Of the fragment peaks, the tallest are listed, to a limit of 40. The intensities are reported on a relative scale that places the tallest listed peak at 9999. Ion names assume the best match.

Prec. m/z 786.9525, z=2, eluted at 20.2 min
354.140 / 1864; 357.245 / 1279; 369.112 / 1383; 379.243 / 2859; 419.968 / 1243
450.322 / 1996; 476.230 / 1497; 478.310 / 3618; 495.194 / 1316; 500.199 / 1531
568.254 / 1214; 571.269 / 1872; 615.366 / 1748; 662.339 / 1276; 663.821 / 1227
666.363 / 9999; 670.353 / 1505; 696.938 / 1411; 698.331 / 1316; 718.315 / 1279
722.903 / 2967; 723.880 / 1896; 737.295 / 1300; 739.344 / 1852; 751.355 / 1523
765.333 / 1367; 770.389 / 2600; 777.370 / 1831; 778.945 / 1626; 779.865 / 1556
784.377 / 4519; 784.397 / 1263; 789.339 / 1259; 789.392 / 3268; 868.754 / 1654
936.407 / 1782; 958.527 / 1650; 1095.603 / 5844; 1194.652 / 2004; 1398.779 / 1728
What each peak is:
b3	379.243
b4	478.310
b5	615.366
y11²⁺	666.363
y12²⁺	722.903
y8	958.527
y9	1095.603
y10	1194.652
b12	1398.779
Rank 1: KIHVHNEQVSLIR
Estimated probability: 0.99
Modified residues: none
Chemical formula: C69H117N23O19
Theoretical neutral mass: 1571.8896 Da
Precursor error: +0.5 ppm
Bonds covered: 6 of 12
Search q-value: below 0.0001
Residues the ladder does not order: N6-I12

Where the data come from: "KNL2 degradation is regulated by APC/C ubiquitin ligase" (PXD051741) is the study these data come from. Species: Arabidopsis thaliana. Experimental condition: extract: IgG bead affinity purification, in-gel tryptic digest. The sample was digested using trypsin. The peptides were measured on maXis.